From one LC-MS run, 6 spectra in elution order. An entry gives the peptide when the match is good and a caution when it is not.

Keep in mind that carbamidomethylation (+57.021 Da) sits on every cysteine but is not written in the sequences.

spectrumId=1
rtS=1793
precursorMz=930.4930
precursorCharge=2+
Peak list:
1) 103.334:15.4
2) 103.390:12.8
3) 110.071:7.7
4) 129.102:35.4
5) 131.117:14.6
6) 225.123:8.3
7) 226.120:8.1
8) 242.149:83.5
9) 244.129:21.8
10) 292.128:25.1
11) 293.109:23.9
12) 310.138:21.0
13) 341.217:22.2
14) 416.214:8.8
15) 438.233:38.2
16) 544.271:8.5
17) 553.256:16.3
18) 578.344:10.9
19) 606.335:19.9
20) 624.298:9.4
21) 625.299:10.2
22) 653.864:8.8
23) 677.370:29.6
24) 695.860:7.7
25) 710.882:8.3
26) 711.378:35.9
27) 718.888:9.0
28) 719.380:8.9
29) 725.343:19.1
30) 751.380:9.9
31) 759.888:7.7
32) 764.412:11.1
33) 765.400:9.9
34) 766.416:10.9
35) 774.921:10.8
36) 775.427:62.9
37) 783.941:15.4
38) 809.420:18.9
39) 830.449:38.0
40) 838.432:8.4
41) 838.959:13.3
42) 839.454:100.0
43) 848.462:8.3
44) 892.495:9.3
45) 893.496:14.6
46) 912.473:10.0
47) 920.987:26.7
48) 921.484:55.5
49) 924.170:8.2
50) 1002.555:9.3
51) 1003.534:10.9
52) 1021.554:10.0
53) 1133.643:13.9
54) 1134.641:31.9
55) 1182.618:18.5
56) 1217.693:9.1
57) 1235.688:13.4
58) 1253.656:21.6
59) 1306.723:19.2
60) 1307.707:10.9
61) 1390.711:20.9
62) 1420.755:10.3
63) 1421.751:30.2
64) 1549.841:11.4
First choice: no reliable match

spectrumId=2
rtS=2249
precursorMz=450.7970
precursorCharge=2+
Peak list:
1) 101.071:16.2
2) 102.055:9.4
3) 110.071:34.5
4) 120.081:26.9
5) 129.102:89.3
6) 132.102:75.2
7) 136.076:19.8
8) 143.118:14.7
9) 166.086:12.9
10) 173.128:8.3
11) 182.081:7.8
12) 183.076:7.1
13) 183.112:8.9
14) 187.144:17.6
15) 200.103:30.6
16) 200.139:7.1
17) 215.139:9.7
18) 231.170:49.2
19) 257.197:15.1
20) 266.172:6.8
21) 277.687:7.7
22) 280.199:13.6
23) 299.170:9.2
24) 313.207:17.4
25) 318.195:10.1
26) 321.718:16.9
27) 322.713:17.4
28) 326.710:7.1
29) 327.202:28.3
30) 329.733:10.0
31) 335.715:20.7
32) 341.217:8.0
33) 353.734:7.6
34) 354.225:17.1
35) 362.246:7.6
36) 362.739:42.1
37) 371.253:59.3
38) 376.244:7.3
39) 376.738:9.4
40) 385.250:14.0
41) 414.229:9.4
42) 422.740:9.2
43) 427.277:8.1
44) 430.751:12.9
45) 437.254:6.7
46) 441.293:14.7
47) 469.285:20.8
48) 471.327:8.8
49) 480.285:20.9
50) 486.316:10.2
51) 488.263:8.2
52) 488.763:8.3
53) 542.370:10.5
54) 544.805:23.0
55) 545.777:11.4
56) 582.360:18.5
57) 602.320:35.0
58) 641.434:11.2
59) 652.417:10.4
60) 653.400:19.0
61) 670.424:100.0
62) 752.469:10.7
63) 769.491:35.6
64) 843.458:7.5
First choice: KKTIAQVL (probable)
Precursor error: -1.1 ppm
Organism: Homo sapiens
Residues the ladder does not order: T3-I4
Assigned peaks: 670.424 (b6), 132.102 (y1), 231.170 (y2), 769.491 (b7), 327.202 (b6-NH3++), 335.715 (b6++), 653.400 (b6-NH3), 101.071 (imm(Q)), 257.197 (b2), 385.250 (b7++), 752.469 (b7-NH3), 542.370 (b5), 652.417 (b6-H2O), 376.738 (b7-NH3++), 299.170 (int. AQV), 471.327 (b4), 341.217 (b3-NH3), 376.244 (b7-H2O++), 326.710 (b6-H2O++)

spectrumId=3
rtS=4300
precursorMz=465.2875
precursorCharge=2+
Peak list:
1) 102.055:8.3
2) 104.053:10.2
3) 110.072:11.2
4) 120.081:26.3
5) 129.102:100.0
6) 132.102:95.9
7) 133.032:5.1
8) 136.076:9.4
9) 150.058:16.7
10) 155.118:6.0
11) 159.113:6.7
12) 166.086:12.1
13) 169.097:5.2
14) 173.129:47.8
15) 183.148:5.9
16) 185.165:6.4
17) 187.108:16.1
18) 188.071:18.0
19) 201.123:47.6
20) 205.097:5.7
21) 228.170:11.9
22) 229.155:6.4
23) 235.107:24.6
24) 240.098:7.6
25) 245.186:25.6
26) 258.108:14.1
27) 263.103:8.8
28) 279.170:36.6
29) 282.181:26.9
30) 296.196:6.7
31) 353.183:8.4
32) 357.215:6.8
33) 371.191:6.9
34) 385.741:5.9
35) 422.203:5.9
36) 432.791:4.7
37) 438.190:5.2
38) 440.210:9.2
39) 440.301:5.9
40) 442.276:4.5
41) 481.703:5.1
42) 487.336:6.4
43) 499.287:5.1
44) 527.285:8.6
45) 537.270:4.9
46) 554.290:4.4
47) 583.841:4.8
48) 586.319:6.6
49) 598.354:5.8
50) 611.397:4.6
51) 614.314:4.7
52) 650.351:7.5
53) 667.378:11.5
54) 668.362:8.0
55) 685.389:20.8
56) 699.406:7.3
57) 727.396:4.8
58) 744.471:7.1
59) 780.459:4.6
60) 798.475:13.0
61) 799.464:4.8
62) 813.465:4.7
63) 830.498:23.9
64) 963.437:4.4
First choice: EQISKVII (possible) / VKEQLSLL (unlikely)
More than one peptide fits the precursor and some of the fragments.
Assigned peaks (top candidate): 132.102 (y1), 245.186 (y2), 685.389 (b6), 258.108 (b2), 798.475 (b7), 667.378 (b6-H2O), 440.210 (b4-H2O), 353.183 (b3-H2O), 102.055 (a1), 668.362 (b6-NH3), 240.098 (b2-H2O), 371.191 (b3), 586.319 (b5), 780.459 (b7-H2O)

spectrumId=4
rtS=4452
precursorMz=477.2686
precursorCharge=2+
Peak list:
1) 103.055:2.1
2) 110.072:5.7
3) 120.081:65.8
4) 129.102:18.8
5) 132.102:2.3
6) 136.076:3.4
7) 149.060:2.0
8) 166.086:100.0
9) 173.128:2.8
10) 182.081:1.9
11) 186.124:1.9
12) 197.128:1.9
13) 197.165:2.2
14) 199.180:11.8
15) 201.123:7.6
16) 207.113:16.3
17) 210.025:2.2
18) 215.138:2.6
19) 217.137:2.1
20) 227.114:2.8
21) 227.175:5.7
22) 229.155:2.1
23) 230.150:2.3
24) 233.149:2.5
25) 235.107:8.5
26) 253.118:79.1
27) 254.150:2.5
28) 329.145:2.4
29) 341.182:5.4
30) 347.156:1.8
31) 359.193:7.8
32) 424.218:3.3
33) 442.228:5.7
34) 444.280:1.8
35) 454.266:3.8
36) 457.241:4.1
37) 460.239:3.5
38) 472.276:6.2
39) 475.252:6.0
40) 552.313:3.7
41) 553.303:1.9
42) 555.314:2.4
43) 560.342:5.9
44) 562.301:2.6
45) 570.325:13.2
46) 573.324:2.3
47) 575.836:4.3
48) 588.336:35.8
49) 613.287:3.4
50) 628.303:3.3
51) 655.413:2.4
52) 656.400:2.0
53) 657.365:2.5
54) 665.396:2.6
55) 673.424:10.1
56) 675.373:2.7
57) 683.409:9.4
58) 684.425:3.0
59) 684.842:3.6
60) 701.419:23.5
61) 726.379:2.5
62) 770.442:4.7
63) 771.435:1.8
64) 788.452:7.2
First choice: KTSGTLISF (probable)
Precursor error: -0.3 ppm
Organism: Homo sapiens
Residues the ladder does not order: K1-T2, S3-T5
Assigned peaks: 166.086 (y1), 253.118 (y2), 120.081 (imm(F)), 588.336 (b6), 701.419 (b7), 570.325 (b6-H2O), 199.180 (int. LI-CO), 673.424 (a7), 683.409 (b7-H2O), 235.107 (y2-H2O), 359.193 (int. SGTL), 201.123 (int. IS), 788.452 (b8), 475.252 (b5), 560.342 (a6), 227.175 (int. LI), 770.442 (b8-H2O), 457.241 (b5-H2O), 173.128 (int. IS-CO), 215.138 (int. TL), 230.150 (b2), 197.128 (int. TL-H2O), 347.156 (int. TSGT)

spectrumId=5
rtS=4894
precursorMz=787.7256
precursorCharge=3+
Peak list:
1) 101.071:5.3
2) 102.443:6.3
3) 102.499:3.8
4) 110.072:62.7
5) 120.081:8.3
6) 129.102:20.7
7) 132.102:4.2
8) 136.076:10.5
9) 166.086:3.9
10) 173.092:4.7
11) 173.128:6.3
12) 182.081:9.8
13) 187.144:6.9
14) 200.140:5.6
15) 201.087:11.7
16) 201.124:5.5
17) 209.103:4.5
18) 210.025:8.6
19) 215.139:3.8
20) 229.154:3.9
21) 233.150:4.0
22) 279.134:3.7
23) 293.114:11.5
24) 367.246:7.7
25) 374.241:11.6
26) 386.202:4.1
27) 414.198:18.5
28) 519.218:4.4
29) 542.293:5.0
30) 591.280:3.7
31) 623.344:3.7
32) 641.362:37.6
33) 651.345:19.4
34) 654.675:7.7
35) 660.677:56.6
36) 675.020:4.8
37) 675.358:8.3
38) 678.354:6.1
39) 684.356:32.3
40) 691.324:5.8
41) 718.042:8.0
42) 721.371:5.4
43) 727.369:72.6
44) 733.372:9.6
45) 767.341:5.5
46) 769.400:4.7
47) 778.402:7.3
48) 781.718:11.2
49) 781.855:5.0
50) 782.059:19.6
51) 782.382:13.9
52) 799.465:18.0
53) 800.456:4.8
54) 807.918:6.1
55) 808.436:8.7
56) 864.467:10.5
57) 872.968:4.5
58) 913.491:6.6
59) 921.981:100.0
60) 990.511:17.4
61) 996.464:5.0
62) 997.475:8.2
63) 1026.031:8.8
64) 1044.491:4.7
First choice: TISRLIDNISSREEIDHAEY (probable)
Precursor error: -2.5 ppm
Organism: Homo sapiens
Residues the ladder does not order: T1-I2, S3-D7, N8-E14
Assigned peaks: 921.981 (b16++), 110.072 (imm(H)), 782.059 (precursor-NH3+++), 799.465 (b7), 990.511 (b17++), 293.114 (y2-H2O), 781.718 (precursor-H2O+++), 864.467 (b15++), 136.076 (imm(Y)), 182.081 (y1), 1026.031 (b18++), 187.144 (a2), 807.918 (b14++), 781.855 (y13++), 519.218 (y4), 215.139 (b2)

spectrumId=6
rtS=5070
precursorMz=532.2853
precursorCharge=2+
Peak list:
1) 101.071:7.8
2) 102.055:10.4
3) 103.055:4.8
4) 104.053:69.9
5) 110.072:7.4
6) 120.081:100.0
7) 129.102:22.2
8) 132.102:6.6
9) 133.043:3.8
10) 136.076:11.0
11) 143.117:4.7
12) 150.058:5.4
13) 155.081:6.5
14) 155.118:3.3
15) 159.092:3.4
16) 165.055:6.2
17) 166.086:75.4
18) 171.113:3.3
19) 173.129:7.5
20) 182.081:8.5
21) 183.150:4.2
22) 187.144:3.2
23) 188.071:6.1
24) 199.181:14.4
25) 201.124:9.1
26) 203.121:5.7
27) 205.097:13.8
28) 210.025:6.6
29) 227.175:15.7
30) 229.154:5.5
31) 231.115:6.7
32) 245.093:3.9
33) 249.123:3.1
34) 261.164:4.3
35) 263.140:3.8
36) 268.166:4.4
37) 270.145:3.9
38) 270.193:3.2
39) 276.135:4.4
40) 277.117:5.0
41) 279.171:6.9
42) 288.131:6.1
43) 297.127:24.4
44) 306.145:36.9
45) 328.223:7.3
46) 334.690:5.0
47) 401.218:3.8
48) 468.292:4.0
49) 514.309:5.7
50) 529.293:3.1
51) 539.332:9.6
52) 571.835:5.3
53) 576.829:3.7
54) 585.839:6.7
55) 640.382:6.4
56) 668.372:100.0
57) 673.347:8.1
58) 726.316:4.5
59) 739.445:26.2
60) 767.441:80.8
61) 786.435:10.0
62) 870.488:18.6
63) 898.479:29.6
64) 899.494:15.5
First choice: RLPTAEVMF (probable)
Precursor error: +2.7 ppm
Organism: Homo sapiens
Residues the ladder does not order: R1-L2, P3-T4
Assigned peaks: 668.372 (b6), 120.081 (imm(F)), 767.441 (b7), 166.086 (y1), 104.053 (imm(M)), 898.479 (b8), 739.445 (a7), 297.127 (y2), 870.488 (a8), 102.055 (imm(E)), 539.332 (b5), 231.115 (int. VM), 640.382 (a6), 203.121 (int. VM-CO), 334.690 (b6++), 261.164 (b5-H2O++), 468.292 (b4), 270.145 (int. PTA), 270.193 (b2)

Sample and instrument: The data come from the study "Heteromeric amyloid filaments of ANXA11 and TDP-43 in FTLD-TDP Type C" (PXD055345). The sample originates from Homo sapiens. The sample: material: prefrontal cortex, sarkosyl-insoluble filament extract; clinical group: FTLD-TDP type C; extract: sarkosyl-insoluble, chymotrypsin digest; fraction: 3. Digestion protease: chymotrypsin. The instrument in this experiment was Q Exactive Plus; ions were fragmented by HCD.